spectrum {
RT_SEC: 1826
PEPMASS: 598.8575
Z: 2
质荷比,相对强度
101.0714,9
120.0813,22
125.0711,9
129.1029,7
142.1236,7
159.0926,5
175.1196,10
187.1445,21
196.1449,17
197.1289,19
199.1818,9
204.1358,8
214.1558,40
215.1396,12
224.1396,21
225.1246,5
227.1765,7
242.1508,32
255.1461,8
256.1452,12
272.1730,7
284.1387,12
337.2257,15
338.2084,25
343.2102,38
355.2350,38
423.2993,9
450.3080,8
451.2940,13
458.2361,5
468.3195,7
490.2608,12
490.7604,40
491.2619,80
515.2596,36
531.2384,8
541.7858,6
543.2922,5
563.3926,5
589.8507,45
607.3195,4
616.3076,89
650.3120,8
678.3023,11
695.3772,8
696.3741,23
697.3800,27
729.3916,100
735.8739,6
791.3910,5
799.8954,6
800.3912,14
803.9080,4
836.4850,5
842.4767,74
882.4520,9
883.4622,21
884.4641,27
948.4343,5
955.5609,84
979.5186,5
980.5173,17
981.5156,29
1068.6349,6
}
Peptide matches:
1) QLLLLTGDAPR, very high
PTMs: none | Molecular formula: C53H93N15O16 | Calculated monoisotopic mass: 1195.6925 Da | Backbone bonds with an ion: 9 of 10 | From protein: ThiH protein (thiH, Q72AA4) | Residues: 123-133 | Taxon: Nitratidesulfovibrio vulgaris | Neutral mass: 1195.700 Da
Identified fragments: [(729.3916, "y(7)"), (616.3076, "y(6)"), (955.5609, "y(9)"), (842.4767, "y(8)"), (589.8507, "parent-H2O++"), (214.1558, "a(2)"), (343.2102, "y(3)"), (355.2350, "b(3)"), (515.2596, "y(5)"), (242.1508, "b(2)"), (338.2084, "b(3)-NH3"), (187.1445, "int LT-CO"), (224.1396, "b(2)-H2O"), (197.1289, "int LT-H2O"), (337.2257, "b(3)-H2O"), (451.2940, "b(4)-NH3"), (215.1396, "int LT"), (175.1196, "y(1)"), (101.0714, "a(1)"), (199.1818, "int LL-CO"), (450.3080, "b(4)-H2O"), (255.1461, "y(2)-NH3"), (468.3195, "b(4)"), (272.1730, "y(2)"), (227.1765, "int LL"), (836.4850, "b(8)-H2O"), (458.2361, "y(4)"), (225.1246, "b(2)-NH3"), (563.3926, "b(5)-H2O")]

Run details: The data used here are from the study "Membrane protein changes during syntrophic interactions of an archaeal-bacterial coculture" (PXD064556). Species in the dataset: Nitratidesulfovibrio vulgaris str. Hildenborough and Methanococcus maripaludis S2. enzyme=trypsin. Instrument: Orbitrap Exploris 480; fragmentation: HCD.